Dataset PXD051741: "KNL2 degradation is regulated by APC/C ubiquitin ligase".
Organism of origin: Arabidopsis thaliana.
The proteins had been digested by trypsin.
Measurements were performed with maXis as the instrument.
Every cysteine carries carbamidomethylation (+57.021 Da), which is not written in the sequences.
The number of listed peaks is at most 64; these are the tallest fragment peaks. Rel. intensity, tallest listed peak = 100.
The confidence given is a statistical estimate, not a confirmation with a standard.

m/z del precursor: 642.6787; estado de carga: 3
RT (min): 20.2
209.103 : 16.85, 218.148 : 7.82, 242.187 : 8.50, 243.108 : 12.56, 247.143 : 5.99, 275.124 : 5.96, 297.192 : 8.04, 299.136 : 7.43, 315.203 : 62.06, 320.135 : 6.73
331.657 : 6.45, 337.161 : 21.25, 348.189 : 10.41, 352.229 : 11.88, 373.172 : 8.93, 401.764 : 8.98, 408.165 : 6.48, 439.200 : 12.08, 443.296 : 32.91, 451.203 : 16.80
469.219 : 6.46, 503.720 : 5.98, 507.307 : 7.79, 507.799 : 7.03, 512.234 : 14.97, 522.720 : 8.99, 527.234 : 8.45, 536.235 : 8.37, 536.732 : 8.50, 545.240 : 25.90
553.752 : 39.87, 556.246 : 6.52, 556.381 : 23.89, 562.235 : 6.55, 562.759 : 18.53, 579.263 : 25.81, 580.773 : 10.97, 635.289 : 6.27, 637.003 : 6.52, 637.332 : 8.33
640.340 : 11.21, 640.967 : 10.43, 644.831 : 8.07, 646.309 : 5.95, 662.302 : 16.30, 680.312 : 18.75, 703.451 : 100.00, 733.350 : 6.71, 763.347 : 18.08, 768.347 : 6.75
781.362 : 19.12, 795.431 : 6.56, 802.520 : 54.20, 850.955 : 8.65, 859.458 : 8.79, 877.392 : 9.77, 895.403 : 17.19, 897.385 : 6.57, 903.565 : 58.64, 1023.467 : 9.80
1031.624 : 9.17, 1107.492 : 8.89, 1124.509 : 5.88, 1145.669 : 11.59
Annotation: b2 = 209.103, y2 = 218.148, internal LK = 242.187, internal QN = 243.108, internal VF = 247.143, y3-18 = 297.192, y3 = 315.203, b3-17 = 320.135, b6-18^2+ = 331.657, b3 = 337.161, internal TVF = 348.189, y6^2+ = 352.229, y7^2+ = 401.764, b8-18^2+ = 439.200, y4 = 443.296, b4 = 451.203, b9-17^2+ = 503.720, y9-18^2+ = 507.307, y9-17^2+ = 507.799, b9^2+ = 512.234, b10-18^2+ = 553.752, y5 = 556.381, b5-17 = 562.235, b10^2+ = 562.759, b5 = 579.263, prec-17^3+ = 637.003, prec-17^3+ M+1 = 637.332, b6-18 = 662.302, b6 = 680.312, y6 = 703.451, b7-18 = 763.347, b7 = 781.362, y14^2+ = 795.431, y7 = 802.520, y15-17^2+ = 850.955, y15^2+ = 859.458, b8-18 = 877.392, b8 = 895.403, y8 = 903.565, b9 = 1023.467, y9 = 1031.624, b10-17 = 1107.492, b10 = 1124.509, y10 = 1145.669
Top hit: AHQNQTTNQTVFLKPAK
Certainty: 0.99
Modifications: none | Molecular formula: C84H136N26O26 | Calculated monoisotopic mass: 1925.0119 Da | Matched intensity: 82% | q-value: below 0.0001 | Measured neutral mass: 1925.014 Da | Stretches of unproven order: A1-H2, A16-K17